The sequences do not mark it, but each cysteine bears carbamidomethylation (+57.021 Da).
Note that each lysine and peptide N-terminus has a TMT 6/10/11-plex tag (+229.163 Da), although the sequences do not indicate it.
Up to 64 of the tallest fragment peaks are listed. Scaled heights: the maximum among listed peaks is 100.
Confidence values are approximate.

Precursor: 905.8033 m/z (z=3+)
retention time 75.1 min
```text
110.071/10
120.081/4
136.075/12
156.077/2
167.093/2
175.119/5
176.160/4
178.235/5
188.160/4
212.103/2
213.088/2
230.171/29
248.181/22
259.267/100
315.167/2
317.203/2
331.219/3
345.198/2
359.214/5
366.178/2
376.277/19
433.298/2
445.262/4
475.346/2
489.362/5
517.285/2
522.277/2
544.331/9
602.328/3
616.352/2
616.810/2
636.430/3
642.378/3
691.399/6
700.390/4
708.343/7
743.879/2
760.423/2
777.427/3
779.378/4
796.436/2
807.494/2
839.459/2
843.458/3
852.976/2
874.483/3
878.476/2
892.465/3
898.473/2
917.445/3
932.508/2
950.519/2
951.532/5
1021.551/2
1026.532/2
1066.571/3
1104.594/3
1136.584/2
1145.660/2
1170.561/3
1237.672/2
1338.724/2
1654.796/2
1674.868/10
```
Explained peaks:
110.071,imm H
120.081,imm F
175.119,y1
230.171,tag ion
317.203,b1
445.262,b2
544.331,b3
602.328,y5
691.399,b4
760.423,b5-H2O
932.508,b7-H2O
950.519,b7
951.532,y8
1021.551,b8
1066.571,y9
1136.584,b9
Proposed peptide: SQVFSTAADNQTAVDIHVLQGER
Confidence: very high, 99%
PTMs: only the fixed ones; Share of listed intensity explained: 25%; Bond coverage: 11 of 22; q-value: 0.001; Protein's organism: Bacillus subtilis; Observed mass: 2714.388 Da; Stretches of unproven order: S5-A7, N10-V14, I16-V18, L19-E22

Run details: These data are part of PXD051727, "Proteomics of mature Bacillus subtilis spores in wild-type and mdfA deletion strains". Sampled organism(s): Bacillus subtilis PY79. Recorded for this sample: strain: PY79; material: mature spores; extract: high pH reversed-phase peptide fraction; fraction: 3. The peptides come from proteins digested with trypsin. The mass spectrometer used for acquisition was Orbitrap Fusion.